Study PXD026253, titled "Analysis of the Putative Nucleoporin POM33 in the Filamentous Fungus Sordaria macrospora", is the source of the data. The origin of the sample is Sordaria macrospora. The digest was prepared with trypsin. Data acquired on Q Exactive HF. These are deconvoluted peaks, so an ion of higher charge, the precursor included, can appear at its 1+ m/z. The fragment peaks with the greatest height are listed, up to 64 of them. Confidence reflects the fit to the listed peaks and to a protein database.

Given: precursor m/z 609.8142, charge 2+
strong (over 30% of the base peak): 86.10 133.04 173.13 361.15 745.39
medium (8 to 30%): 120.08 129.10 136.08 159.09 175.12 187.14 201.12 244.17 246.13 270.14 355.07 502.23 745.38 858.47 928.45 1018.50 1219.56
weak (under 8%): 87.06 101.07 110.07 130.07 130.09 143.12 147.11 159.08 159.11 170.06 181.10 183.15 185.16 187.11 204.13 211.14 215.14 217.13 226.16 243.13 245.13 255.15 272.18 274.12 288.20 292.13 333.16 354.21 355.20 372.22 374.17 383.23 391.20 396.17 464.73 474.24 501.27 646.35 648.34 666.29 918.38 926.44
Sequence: SLC[+57.0215]IPFEQPK (confidence 0.99)
Mods: carbamidomethylation on C3
Theoretical neutral mass: 1217.6114 Da
Cleavages seen: 8 of 9
From protein: Proline--tRNA ligase (SMACR_01158, A0A8S8ZFQ8)
Measured neutral mass: 1217.614 Da
Peak assignments:
mz,ion
86.10,immonium L/I
101.07,immonium Q
120.08,immonium F
129.10,y1-18
130.09,y1-17
133.04,immonium C(cam)
147.11,y1
173.13,a2
183.15,internal IP-28
201.12,b2
211.14,internal IP
217.13,internal PF-28
226.16,y2-18
244.17,y2
245.13,internal PF
246.13,internal LC[+57.0215]-28
274.12,internal LC[+57.0215]
333.16,a3
354.21,y3-18
355.20,y3-17
361.15,b3
372.22,y3
374.17,internal PFE
474.24,b4
501.27,y4
502.23,internal PFEQ
648.34,y5
745.39,y6
858.47,y7
1018.50,y8